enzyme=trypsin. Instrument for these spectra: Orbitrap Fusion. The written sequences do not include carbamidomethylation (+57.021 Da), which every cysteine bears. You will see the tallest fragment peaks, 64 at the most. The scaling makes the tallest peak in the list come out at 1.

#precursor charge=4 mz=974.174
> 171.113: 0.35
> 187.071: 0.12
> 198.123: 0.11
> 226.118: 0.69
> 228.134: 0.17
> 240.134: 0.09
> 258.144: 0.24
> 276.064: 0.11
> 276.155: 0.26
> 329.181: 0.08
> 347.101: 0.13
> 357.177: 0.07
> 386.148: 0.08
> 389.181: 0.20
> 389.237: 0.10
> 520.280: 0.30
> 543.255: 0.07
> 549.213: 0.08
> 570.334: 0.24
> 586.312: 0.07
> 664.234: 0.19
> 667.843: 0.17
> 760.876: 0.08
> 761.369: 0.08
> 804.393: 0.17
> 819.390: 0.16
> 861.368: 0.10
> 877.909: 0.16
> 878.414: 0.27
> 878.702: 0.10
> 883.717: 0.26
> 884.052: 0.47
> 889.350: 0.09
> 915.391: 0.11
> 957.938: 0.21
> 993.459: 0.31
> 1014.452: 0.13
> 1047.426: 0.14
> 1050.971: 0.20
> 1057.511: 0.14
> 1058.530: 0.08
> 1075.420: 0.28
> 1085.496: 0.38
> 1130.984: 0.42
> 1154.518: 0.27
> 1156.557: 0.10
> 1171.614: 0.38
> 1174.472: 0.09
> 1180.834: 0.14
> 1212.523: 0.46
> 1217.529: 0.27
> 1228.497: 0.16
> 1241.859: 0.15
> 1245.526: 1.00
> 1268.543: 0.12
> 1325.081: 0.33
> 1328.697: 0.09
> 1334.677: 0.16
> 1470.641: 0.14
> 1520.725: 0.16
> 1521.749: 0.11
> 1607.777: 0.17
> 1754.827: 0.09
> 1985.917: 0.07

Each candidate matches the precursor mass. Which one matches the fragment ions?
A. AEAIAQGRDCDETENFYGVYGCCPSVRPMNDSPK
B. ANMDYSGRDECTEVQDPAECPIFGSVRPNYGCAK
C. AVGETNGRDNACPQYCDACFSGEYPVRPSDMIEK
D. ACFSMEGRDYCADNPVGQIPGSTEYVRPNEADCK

The answer is C.

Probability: 99%
Peaks accounted for: {"b(2)": 171.113, "GE internal": 187.071, "PQ-CO internal": 198.123, "PQ internal": 226.118, "b(3)": 228.134, "y(2)-H2O": 258.144, "CD internal": 276.064, "y(2)": 276.155, "a(4)": 329.181, "CDA internal": 347.101, "b(4)": 357.177, "CPQ internal": 386.148, "PQY internal": 389.181, "y(3)": 389.237, "y(4)": 520.280, "b(11) 2+": 543.255, "CPQY internal": 549.213, "y(10) 2+": 586.312, "PQYCD internal": 664.234, "y(11) 2+": 667.843, "y(13) 2+": 760.876, "y(14) 2+": 804.393, "y(7)": 819.390, "y(22) 3+": 883.717, "y(22) 3+ M+1": 884.052, "y(16) 2+": 957.938, "y(17) 2+": 993.459, "b(10)": 1014.452, "y(18) 2+": 1050.971, "b(11)": 1085.496, "y(19) 2+": 1130.984, "y(10)": 1171.614, "y(20) 2+": 1212.523, "a(12)": 1217.529, "b(12)-NH3": 1228.497, "y(32) 3+": 1241.859, "b(12)": 1245.526, "y(22) 2+": 1325.081, "y(11)": 1334.677, "b(14)": 1470.641, "y(13)": 1520.725, "y(14)": 1607.777, "y(15)": 1754.827, "y(17)": 1985.917}